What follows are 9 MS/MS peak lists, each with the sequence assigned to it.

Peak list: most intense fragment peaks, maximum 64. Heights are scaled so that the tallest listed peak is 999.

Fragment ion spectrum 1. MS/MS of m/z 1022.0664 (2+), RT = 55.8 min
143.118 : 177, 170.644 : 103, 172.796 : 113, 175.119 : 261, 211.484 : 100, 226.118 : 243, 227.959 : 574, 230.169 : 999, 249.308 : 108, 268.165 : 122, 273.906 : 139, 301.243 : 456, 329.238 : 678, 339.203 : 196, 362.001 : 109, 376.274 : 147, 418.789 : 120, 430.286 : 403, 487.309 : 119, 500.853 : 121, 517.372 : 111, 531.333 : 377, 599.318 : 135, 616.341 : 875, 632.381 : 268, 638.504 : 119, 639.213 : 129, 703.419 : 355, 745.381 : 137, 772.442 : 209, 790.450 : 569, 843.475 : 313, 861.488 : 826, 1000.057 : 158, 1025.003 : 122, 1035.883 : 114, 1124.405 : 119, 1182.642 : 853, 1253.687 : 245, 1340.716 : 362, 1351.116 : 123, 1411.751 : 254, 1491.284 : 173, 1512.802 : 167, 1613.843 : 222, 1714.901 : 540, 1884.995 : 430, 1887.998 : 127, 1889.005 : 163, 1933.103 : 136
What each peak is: 175.12 is y1 +R | 616.34 is y6 | 745.38 is y7 +Q[Deamidated] | 1182.64 is y11 | 1253.69 is y12 +A | 1340.72 is y13 +S | 1411.75 is y14 +A | 1512.80 is y15 +T | 1613.84 is y16 +T | 1714.90 is y17 +T | 329.24 is b1 +[TMT6plex]-V | 430.29 is b2 +T | 531.33 is b3 +T | 632.38 is b4 +T | 703.42 is b5 +A | 790.45 is b6 +S | 861.49 is b7 +A | 599.32 is y6-NH3 | 772.44 is b6-H2O | 843.48 is b7-H2O | 301.24 is a1 | 226.12 is int PQ | 268.17 is int PVA | 339.20 is int PQL | 230.17 is cleaved tag
Peptide matches:
1. [TMT6plex]-VTTTASAPQLVQ[Deamidated]PVASSR, firm
Monoisotopic mass: 2042.1211 Da; Precursor error: -1.4 ppm; Measured neutral mass: 2042.118 Da

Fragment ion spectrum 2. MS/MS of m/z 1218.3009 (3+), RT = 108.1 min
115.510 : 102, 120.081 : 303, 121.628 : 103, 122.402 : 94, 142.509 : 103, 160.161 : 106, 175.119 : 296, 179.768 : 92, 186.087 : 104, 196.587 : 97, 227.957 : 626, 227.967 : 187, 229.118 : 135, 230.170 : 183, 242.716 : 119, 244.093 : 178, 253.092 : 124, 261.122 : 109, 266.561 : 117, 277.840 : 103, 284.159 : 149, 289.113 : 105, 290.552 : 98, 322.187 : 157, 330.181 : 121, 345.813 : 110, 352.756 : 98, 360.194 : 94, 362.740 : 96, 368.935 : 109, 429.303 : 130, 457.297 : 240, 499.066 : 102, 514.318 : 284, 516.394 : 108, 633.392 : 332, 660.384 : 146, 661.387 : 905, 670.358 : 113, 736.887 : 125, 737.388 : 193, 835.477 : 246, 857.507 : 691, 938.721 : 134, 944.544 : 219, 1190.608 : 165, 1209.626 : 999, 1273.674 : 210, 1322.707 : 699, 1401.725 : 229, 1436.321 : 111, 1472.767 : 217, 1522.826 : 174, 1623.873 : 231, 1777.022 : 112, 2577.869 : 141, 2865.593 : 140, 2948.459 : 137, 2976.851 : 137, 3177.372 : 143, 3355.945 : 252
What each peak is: 175.12 is y1 +R | 322.19 is y2 +F | 1209.63 is y10 | 1322.71 is y11 +L | 1522.83 is y13 +TV | 1623.87 is y14 +T | 457.30 is b3 +[TMT6plex]-GGI | 514.32 is b4 +G | 661.39 is b5 +F | 857.51 is b7 +PV | 944.54 is b8 +S | 1273.67 is b13 | 1401.73 is b14 +Q | 1472.77 is b15 +A | 429.30 is a3 | 633.39 is a5 | 229.12 is int DL | 244.09 is int GAD | 261.12 is int PY | 284.16 is int PVS | 289.11 is int SGGS | 360.19 is int PYV | 120.08 is immonium F | 230.17 is cleaved tag
Peptide matches:
1. [TMT6plex]-GGIGFPVSGGSGAQAAGADLETTVLPYVQSLAEFR with an M+1 precursor, good
Monoisotopic mass: 3650.8783 Da; Measured neutral mass: 3651.881 Da (M+1 peak)

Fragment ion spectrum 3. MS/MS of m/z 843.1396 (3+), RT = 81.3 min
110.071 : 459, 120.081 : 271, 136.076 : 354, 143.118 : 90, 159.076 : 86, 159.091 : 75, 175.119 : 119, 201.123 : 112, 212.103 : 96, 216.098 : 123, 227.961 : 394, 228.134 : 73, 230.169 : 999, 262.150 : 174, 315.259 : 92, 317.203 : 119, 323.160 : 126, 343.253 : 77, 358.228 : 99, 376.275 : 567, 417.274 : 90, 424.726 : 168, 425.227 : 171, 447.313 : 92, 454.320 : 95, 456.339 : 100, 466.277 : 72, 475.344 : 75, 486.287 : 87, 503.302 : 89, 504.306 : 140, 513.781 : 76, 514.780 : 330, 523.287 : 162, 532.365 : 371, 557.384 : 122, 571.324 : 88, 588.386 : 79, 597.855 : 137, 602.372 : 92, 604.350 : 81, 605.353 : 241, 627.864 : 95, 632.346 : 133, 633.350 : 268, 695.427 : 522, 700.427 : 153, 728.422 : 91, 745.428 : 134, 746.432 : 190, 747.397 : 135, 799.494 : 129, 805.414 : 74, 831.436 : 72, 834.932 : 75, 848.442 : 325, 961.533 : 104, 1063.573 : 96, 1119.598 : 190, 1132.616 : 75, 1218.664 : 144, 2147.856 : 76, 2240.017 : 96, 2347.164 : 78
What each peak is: 376.28 is y1 +K[TMT6plex] | 475.34 is y2 +V | 532.37 is y3 +G | 695.43 is y4 +Y | 358.23 is b1 +[TMT6plex]-Q | 486.29 is b2 +Q | 633.35 is b3 +F | 747.40 is b4 +N | 848.44 is b5 +T | 961.53 is b6 +L | 1119.60 is b8 +TG | 1218.66 is b9 +V | 120.08 is immonium F | 136.08 is immonium Y | 230.17 is cleaved tag
Peptide matches:
1. [TMT6plex]-QQFNTLTGVIDANTVYGVK[TMT6plex] with an M+1 precursor, firm
Monoisotopic mass: 2525.3895 Da; Measured neutral mass: 2526.397 Da (M+1 peak)

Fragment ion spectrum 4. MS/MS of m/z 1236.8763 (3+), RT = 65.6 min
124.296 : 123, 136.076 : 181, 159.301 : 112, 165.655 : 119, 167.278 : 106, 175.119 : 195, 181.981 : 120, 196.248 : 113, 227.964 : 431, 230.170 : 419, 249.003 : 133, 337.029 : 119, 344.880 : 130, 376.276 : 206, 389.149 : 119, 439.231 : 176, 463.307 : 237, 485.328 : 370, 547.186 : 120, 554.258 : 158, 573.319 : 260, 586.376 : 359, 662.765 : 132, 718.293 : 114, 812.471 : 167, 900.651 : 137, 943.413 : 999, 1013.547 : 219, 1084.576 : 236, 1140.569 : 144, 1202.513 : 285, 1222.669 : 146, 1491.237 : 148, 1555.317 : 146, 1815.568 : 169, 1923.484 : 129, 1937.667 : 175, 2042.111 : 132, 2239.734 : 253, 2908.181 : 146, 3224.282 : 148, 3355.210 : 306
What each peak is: 175.12 is y1 +R | 439.23 is y3 +TY | 554.26 is y4 +D | 943.41 is y7 +PYE | 1202.51 is y9 +C[Carbamidomethyl]V | 485.33 is b3 +[TMT6plex]-VGV | 586.38 is b4 +T | 812.47 is b6 +PE | 1013.55 is b8 +SN | 1084.58 is b9 +A | 389.15 is int C[Carbamidomethyl]VE | 136.08 is immonium Y | 230.17 is cleaved tag
Peptide matches:
1. [TMT6plex]-VGVTPESNAC[Carbamidomethyl]NDGTADC[Carbamidomethyl]VENSVC[Carbamidomethyl]VPYEDTYR with an M+1 precursor, good
Monoisotopic mass: 3706.6024 Da; Measured neutral mass: 3707.607 Da (M+1 peak)

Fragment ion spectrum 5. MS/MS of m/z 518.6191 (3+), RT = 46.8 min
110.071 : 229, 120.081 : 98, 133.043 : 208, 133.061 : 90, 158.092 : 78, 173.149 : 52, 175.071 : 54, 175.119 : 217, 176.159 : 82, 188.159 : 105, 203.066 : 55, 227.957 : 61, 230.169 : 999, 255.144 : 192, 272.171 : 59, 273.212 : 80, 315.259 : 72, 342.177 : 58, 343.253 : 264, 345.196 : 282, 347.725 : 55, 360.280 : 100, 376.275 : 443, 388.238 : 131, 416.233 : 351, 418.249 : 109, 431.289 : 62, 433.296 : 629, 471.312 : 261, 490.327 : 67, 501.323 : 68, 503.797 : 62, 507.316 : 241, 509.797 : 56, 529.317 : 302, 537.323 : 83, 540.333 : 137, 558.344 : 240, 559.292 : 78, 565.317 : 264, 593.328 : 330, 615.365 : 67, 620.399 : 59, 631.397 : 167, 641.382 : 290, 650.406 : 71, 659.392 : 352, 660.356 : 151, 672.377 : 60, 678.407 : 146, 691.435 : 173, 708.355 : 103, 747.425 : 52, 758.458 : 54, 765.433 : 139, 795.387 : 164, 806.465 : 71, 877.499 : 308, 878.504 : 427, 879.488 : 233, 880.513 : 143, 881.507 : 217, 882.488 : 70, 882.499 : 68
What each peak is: 376.28 is y1 +K[TMT6plex] | 433.30 is y2 +G | 593.33 is y3 +C[Carbamidomethyl] | 708.36 is y4 +D | 795.39 is y5 +S | 343.25 is b1 +[TMT6plex]-I | 471.31 is b2 +Q | 558.34 is b3 +S | 659.39 is b4 +T | 758.46 is b5 +V | 540.33 is b3-H2O | 641.38 is b4-H2O | 315.26 is a1 | 631.40 is a4 | 133.04 is immonium C(cam) | 230.17 is cleaved tag
Peptide matches:
1. [TMT6plex]-IQSTVSDC[Carbamidomethyl]GK[TMT6plex] with an M+1 precursor, firm
Monoisotopic mass: 1551.8332 Da; Measured neutral mass: 1552.835 Da (M+1 peak)

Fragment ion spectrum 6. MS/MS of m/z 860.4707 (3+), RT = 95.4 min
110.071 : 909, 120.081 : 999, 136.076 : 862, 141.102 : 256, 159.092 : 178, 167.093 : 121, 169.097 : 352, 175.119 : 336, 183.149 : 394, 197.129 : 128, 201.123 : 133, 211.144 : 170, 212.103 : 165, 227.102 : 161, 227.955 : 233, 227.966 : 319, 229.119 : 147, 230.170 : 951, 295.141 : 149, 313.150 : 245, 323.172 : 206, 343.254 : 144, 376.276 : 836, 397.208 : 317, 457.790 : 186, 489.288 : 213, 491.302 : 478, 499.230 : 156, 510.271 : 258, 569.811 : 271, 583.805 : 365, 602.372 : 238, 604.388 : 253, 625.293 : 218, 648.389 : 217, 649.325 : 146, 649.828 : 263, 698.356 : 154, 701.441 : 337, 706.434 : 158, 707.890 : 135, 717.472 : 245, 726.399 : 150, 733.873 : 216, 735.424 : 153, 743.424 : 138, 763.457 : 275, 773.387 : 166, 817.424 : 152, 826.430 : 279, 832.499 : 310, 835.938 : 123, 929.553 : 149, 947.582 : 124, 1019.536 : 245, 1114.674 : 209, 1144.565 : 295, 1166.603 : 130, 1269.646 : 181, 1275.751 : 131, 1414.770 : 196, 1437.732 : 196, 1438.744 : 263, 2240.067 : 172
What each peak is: 376.28 is y1 +K[TMT6plex] | 491.30 is y2 +D | 604.39 is y3 +L | 717.47 is y4 +L | 832.50 is y5 +D | 343.25 is b1 +[TMT6plex]-L | 743.42 is b4 +RED | 1019.54 is b6 +FE | 510.27 is b6^2 | 1166.60 is b7 +F | 583.81 is b7^2 | 649.33 is b8^2 +M | 726.40 is b4-NH3 | 773.39 is b11-NH3^2 | 397.21 is int PALD | 120.08 is immonium F | 230.17 is cleaved tag | 649.83 is b8^2+i
Peptide matches:
1. [TMT6plex]-LREDFEFMPAPALDLLDK[TMT6plex] with an M+1 precursor, firm
Monoisotopic mass: 2577.3918 Da; Measured neutral mass: 2578.390 Da (M+1 peak)

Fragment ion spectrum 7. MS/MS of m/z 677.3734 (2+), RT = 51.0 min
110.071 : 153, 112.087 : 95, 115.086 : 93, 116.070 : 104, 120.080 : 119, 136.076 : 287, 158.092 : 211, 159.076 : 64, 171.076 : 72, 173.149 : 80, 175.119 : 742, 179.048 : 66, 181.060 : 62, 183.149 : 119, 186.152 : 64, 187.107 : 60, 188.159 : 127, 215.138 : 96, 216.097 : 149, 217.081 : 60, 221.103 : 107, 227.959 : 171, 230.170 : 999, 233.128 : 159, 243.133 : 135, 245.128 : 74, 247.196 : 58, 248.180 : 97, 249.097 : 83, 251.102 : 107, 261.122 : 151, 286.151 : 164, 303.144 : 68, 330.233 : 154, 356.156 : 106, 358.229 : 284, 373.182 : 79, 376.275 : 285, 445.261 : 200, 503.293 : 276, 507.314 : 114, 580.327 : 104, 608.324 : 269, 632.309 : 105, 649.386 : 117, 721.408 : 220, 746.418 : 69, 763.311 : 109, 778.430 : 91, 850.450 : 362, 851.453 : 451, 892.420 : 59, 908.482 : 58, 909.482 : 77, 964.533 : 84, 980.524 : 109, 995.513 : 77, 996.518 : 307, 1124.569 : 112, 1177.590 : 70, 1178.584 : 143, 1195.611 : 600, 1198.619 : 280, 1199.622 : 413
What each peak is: 175.12 is y1 +R | 503.29 is y4 +LSQ | 908.48 is y7 +YIE | 995.51 is y8 +S | 358.23 is b1 +[TMT6plex]-Q | 445.26 is b2 +S | 608.32 is b3 +Y | 721.41 is b4 +I | 850.45 is b5 +E | 158.09 is y1-NH3 | 286.15 is y2-NH3 | 373.18 is y3-NH3 | 330.23 is a1 | 580.33 is a3 | 112.09 is immonium R-NH3 | 136.08 is immonium Y | 230.17 is cleaved tag | 851.45 is b5+i | 909.48 is y7+i | 996.52 is y8+i
Peptide matches:
1. [TMT6plex]-QSYIELSQR with an M+1 precursor, firm
Monoisotopic mass: 1351.7299 Da; Measured neutral mass: 1352.732 Da (M+1 peak)

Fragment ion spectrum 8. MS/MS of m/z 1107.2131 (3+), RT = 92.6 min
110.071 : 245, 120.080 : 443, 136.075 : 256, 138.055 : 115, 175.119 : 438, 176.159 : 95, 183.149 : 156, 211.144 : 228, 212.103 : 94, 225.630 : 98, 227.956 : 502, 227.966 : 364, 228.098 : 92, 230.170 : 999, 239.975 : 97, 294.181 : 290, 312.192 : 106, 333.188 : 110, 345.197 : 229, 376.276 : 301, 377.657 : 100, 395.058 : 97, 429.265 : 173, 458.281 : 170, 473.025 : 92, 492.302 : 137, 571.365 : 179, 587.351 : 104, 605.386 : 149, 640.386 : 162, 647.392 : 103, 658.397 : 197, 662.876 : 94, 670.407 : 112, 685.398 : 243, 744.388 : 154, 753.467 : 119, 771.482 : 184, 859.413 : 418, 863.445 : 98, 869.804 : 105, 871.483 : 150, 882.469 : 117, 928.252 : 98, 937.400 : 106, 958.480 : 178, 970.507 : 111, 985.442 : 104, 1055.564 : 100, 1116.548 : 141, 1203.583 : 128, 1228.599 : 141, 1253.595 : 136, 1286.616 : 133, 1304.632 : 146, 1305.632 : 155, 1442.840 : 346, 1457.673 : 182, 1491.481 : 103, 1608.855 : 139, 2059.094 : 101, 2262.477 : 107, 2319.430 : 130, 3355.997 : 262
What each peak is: 175.12 is y1 +R | 333.19 is y3 +SA | 882.47 is y8 | 1228.60 is y11 +C[Carbamidomethyl]VS | 1457.67 is y13 +ND | 429.27 is b2 +[TMT6plex]-AQ | 744.39 is b4 +WE | 859.41 is b5 +D | 958.48 is b6 +V | 1116.55 is b8 +TG | 1203.58 is b9 +S | 1304.63 is b10 +T | 1286.62 is b10-H2O | 587.35 is a3 | 294.18 is int TPL-H2O | 312.19 is int TPL | 120.08 is immonium F | 230.17 is cleaved tag | 1305.63 is b10+i
Peptide matches:
1. [TMT6plex]-AQWEDVTGSTPLTFVNDC[Carbamidomethyl]VSFTTTVSAR with an M+1 precursor, good
Monoisotopic mass: 3317.6077 Da; Measured neutral mass: 3318.617 Da (M+1 peak)

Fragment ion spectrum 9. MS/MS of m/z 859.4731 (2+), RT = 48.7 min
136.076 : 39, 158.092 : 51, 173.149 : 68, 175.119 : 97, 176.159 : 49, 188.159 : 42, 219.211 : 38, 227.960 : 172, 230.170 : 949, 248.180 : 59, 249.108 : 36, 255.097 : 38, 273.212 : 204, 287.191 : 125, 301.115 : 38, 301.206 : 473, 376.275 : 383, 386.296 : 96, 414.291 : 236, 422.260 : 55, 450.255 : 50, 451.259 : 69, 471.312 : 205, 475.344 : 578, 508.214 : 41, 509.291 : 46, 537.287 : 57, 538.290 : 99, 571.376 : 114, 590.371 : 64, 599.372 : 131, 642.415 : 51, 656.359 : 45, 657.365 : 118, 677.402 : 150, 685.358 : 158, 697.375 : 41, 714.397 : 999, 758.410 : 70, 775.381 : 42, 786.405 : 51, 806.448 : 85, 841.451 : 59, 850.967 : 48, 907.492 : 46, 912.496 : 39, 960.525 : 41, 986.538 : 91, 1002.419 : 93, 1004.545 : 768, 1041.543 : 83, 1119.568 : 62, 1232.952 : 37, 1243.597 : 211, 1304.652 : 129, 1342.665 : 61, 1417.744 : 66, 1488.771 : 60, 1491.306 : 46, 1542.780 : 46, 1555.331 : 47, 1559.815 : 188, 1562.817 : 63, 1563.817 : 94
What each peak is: 376.28 is y1 +K[TMT6plex] | 475.34 is y2 +V | 590.37 is y3 +D | 677.40 is y4 +S | 806.45 is y5 +E | 907.49 is y6 +T | 1004.55 is y7 +P | 1119.57 is y8 +N[Deamidated] | 1304.65 is y10 +GQ | 1417.74 is y11 +L | 301.21 is b1 +[TMT6plex]-A | 414.29 is b2 +L | 471.31 is b3 +G | 599.37 is b4 +Q | 714.40 is b5 +N[Deamidated] | 912.50 is b7 +PT | 1041.54 is b8 +E | 1243.60 is b10 +SD | 1342.67 is b11 +V | 986.54 is y7-H2O | 697.38 is b5-NH3 | 273.21 is a1 | 386.30 is a2 | 571.38 is a4 | 301.12 is int GQN[Deamidated] | 230.17 is cleaved tag
Peptide matches:
1. [TMT6plex]-ALGQN[Deamidated]PTESDVK[TMT6plex], firm
Monoisotopic mass: 1716.9300 Da; Precursor error: +1.0 ppm; Measured neutral mass: 1716.932 Da

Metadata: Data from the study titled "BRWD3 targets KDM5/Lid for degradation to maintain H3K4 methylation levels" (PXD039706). This one is from Drosophila melanogaster. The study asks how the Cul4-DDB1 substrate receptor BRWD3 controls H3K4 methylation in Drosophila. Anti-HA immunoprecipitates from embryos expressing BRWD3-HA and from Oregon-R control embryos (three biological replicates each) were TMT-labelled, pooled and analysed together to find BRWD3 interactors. Sample conditions: material: embryos; time: 18-24 h after egg laying; extract: anti-HA immunoprecipitation; mixed conditions: BRWD3-HA IP and Oregon-R control IP, 3 replicates each. Proteins were cut into peptides with trypsin. Fragment spectra were generated by HCD and measured on Orbitrap Fusion.